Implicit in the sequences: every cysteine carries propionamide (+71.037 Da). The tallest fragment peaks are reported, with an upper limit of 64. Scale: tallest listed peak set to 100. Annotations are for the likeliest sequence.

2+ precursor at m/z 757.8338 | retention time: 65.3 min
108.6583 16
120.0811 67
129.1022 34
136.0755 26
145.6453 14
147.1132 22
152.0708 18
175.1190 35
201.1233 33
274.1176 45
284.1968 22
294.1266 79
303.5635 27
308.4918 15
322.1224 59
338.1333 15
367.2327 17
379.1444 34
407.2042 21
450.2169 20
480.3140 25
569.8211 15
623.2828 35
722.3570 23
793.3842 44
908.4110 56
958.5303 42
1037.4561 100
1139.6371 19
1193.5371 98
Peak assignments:
120.0811 immonium F
175.1190 y1
294.1266 a2
322.1224 b2
379.1444 b3
407.2042 y3
623.2828 y5
722.3570 y6
793.3842 y7
908.4110 y8
1037.4561 y9
1193.5371 y11
First choice: FCGVEDAVSEMTR
Probability correct: 0.99
Modified residues: only the fixed ones | Elemental formula: C62H99N17O23S2 | Theoretical neutral mass: 1513.6541 Da | Mass error: -0.7 ppm | Matched intensity: 60% | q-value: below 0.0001 | Protein: Phosphoserine phosphatase (PSPH, Q2KHU0) | Taxon: Bos taurus

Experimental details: The sample is from Bos taurus. Sample conditions: strain: German Holstein; material: kidney cortex and medulla; medium: total mixed ration, 15% crude protein. Peptides were produced with trypsin as the protease. Which instrument? Q Exactive HF.